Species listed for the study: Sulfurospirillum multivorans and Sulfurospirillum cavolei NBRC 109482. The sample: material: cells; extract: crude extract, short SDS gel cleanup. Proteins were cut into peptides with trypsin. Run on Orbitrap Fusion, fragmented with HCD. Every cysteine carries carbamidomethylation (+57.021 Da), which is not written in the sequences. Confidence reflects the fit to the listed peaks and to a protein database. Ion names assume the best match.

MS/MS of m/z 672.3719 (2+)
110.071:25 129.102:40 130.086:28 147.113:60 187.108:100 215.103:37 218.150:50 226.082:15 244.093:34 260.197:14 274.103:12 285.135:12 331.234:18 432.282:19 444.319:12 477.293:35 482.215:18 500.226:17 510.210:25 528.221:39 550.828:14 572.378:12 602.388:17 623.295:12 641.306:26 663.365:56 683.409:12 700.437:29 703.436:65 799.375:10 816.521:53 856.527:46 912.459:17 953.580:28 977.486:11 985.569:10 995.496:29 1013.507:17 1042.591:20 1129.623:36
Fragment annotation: 703.436 y7, 147.113 y1, 663.365 precursor-H2O++, 816.521 y8, 218.150 y2, 129.102 y1-H2O, 528.221 b4, 477.293 y9++, 244.093 b2, 995.496 b9-H2O, 130.086 y1-NH3, 953.580 y9, 641.306 b5, 110.071 H immonium, 510.210 b4-H2O, 432.282 y4, 331.234 y3, 500.226 a4, 912.459 b8, 602.388 y6, 1013.507 b9, 226.082 b2-H2O, 550.828 y10++, 285.135 internal FH, 623.295 b5-H2O, 799.375 b7
Peptide: ENFHITGITLAK
Certainty: high, 99%
Competing matches: n/a
Modifications: none; Elemental formula: C61H98N16O18; Monoisotopic mass: 1342.7245 Da; Mass error: +3.5 ppm; Backbone bonds with an ion: 10 of 11; Source protein: Aspartate ammonia-lyase (aspA2, A0AA86E0R0); Protein positions: 30-41; Taxon: Sulfurospirillum multivorans; Observed mass: 1342.729 Da; Residues the ladder does not order: E1-N2